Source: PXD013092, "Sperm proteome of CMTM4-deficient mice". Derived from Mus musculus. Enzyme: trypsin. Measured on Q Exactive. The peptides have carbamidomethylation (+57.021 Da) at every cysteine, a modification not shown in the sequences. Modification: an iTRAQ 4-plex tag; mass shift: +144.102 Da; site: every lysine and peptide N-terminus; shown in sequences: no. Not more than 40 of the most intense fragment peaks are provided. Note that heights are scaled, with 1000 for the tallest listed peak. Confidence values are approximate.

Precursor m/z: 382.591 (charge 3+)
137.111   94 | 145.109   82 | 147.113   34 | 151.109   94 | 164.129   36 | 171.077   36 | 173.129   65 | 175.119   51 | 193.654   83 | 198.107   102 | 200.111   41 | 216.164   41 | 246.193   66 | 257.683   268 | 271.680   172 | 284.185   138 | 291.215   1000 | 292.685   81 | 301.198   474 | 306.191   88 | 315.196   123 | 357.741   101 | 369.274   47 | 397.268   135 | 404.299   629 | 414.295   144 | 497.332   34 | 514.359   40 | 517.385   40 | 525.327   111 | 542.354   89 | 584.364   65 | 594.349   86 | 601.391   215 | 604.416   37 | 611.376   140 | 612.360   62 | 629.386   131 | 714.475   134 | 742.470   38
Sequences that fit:
* RLQSIIK | 50%
* RLQSLLK | 50%
Measured neutral mass: 1144.751 Da
Annotation (best match): y1 291.215, y2 404.299, y3 517.385, y4 604.416, b1(2+) 151.109, b2 414.295, b3 542.354, b3(2+) 271.680, b4 629.386, b4(2+) 315.196, b5 742.470, b2-17 397.268, b3-17 525.327, b4-18 611.376, b4-17 612.360, b4-18(2+) 306.191, a3 514.359, a4 601.391, a5 714.475, intact tag 145.109